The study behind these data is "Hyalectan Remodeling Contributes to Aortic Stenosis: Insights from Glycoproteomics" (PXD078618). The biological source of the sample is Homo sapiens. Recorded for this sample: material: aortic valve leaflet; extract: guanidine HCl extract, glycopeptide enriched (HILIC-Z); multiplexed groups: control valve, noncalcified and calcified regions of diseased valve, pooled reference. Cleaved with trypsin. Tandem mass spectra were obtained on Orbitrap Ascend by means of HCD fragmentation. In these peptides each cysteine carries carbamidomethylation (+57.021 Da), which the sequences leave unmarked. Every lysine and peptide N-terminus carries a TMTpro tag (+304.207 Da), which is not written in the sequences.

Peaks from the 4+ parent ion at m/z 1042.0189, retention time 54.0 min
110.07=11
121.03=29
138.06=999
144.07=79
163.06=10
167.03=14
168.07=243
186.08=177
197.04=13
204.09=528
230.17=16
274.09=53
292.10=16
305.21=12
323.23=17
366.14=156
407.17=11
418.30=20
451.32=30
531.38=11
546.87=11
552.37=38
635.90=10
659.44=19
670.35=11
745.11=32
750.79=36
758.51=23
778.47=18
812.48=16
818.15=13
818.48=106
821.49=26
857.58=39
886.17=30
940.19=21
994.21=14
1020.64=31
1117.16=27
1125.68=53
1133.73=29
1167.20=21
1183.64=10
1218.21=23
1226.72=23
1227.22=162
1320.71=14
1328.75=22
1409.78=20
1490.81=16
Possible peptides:
- LLQVVYLHSNN[Glycan:HexNAc4Hex5NeuAc1]ITK with an M+1 precursor (confidence 90%)
Mods: an N-glycan of composition HexNAc4Hex5NeuAc1 on N11 | Share of listed intensity explained: 89% | Protein match: Biglycan (BGN, P21810) | Residues: 301-314 | Organism: Homo sapiens
Fragment matches: HexNAc fragment oxonium (138.06) | HexNAc oxonium (204.09) | HexNAc-2H2O oxonium (168.07) | HexNAc-H2O oxonium (186.08) | Y1^2 (1227.22) | HexHexNAc oxonium (366.14) | Y1^3 (818.48) | HexNAc fragment oxonium (144.07) | Y0^2 (1125.68) | NeuAc-H2O oxonium (274.09) | b5 (857.58) | y2 (552.37) | Y0^3 (750.79) | b6 (1020.64) | y1 (451.32) | Y2^3 (886.17) | b7 (1133.73) | b4 (758.51) | Y2^2 (1328.75) | Y3^3 (940.19) | Y3^2 (1409.78) | b1 (418.30) | b3 (659.44) | NeuAc oxonium (292.10) | Y4^2 (1490.81) | Y4^3 (994.21) | cleaved tag (305.21) | imm(H) (110.07) | b2 (531.38) | b8^2 (635.90)